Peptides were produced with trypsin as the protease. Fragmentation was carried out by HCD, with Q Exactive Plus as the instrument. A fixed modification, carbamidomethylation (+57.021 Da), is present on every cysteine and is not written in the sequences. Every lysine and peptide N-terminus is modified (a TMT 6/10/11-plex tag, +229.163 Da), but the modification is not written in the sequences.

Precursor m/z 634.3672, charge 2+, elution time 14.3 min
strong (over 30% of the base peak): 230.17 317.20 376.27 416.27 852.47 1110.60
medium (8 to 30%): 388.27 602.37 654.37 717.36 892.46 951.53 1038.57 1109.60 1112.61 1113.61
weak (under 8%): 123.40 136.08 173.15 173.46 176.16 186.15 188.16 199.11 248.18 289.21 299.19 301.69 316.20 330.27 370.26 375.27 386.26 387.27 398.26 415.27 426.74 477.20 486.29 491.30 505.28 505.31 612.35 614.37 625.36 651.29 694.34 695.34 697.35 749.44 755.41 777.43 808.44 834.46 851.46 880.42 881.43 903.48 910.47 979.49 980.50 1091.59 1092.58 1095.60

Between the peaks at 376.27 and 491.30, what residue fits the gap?
The gap is 115.03, which matches aspartate (D), residue mass 115.03.

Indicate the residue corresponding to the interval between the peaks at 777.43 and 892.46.
The separation is 115.03, consistent with aspartate (D) at residue mass 115.03.

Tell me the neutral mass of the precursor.
1266.720 Da, where the mass equals 2 times (m/z − 1.00728).

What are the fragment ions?
y1 = 376.27; y2 = 491.30; y3 = 654.37; y4 = 755.41; y5 = 852.47; y5++ = 426.74; y6 = 951.53; b1 = 317.20; b2 = 416.27; b4 = 614.37; b5 = 777.43; b6 = 892.46; y5-H2O = 834.46; b2-H2O = 398.26; a1 = 289.21; a2 = 388.27; a5 = 749.44; parent-H2O++ = 625.36; int(PT) = 199.11; int(PTYD) = 477.20; imm(Y) = 136.08; whole tag = 230.17

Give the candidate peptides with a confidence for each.
- SVPTYDK (0.99)

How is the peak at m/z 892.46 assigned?
You are looking at b6 at m/z 892.46, which corresponds to the first 6 residues (SVPTYD), charge 1+.

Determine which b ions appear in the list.
b1, b2, b4, b5 and b6.